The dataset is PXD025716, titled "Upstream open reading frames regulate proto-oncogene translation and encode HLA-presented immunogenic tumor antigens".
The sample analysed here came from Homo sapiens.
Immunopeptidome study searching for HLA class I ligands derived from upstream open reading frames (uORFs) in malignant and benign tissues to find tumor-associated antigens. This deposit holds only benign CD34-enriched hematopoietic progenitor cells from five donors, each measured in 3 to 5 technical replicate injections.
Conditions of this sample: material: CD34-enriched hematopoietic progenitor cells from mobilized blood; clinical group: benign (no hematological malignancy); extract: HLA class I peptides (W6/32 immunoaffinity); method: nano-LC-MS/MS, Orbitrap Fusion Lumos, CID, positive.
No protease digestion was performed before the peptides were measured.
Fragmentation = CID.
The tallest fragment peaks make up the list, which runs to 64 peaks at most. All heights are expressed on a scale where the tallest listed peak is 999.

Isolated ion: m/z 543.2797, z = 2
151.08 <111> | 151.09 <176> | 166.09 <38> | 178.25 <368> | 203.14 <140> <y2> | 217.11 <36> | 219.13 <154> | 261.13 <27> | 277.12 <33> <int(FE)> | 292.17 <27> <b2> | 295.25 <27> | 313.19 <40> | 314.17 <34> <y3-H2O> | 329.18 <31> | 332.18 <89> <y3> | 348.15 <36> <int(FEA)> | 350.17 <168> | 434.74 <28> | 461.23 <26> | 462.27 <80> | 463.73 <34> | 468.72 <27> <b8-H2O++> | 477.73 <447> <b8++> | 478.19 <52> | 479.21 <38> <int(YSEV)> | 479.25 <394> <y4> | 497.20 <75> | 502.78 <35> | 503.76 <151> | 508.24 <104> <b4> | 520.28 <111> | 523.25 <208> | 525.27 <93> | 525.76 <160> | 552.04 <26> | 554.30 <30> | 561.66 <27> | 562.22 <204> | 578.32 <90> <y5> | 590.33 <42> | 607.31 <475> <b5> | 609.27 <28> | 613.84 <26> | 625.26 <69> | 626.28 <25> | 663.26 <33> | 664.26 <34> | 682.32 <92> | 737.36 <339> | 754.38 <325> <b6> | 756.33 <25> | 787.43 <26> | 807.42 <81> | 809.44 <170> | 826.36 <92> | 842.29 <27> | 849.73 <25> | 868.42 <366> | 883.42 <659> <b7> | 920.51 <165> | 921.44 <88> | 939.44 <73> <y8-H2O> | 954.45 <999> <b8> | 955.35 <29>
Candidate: KYSEVFEAI
ID confidence: 99%
Next best: n/a
PTMs: none | Explained intensity: 48% | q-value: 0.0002 | Order not shown by the fragments: K1-Y2, S3-E4